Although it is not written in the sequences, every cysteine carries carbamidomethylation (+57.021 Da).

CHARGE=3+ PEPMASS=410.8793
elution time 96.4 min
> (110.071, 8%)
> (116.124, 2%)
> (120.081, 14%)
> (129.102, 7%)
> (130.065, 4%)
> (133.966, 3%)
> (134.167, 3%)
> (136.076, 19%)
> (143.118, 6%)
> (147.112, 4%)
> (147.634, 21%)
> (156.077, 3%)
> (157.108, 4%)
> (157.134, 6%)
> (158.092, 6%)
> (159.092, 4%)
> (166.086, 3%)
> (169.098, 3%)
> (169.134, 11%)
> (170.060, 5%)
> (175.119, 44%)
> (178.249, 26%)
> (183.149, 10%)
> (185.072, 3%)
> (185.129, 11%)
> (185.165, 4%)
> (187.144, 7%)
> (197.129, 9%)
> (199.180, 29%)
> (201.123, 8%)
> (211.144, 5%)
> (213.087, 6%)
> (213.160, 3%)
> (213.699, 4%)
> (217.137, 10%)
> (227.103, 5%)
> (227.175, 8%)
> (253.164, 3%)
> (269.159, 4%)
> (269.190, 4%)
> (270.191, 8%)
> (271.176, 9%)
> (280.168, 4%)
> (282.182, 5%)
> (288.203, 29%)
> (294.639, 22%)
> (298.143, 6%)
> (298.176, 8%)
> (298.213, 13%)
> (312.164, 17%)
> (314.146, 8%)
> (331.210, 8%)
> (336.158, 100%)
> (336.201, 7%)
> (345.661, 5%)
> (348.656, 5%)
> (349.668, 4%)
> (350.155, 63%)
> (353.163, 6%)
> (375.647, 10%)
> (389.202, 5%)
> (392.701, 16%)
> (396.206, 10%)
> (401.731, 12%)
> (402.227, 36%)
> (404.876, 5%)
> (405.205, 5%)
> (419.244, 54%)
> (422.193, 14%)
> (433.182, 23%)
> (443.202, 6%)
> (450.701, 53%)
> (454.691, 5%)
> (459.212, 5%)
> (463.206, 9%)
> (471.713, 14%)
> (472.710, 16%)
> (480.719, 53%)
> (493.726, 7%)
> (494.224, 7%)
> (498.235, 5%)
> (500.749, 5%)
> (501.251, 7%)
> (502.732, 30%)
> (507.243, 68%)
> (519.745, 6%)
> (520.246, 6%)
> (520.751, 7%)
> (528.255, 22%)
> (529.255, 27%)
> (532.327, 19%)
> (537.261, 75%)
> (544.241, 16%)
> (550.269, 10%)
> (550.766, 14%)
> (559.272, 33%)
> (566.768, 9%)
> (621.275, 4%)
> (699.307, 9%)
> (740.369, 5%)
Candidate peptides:
1. IITFGEIMLR and a calcium ion in place of two protons (+37.947 Da), position not fixed by the fragments, 0.90
Neutral mass: 1229.616 Da
Interpreted peaks:
  120.081 immonium F
  157.108 y1-H2O
  158.092 y1-NH3
  175.119 y1
  199.180 a2
  227.175 b2
  270.191 y2-H2O
  271.176 y2-NH3
  288.203 y2
  404.876 prec-H2O+++
  405.205 prec-NH3+++
  419.244 y3
  443.202 y7-H2O++
  493.726 y8-H2O++
  494.224 y8-NH3++
  502.732 y8++
  532.327 y4
  550.269 y9-H2O++
  550.766 y9-NH3++
  559.272 y9++
  699.307 b6

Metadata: Sample source (organism): Moorella thermoacetica ATCC 39073. Peptides were produced with trypsin as the protease. Setup: Orbitrap Fusion Lumos, HCD.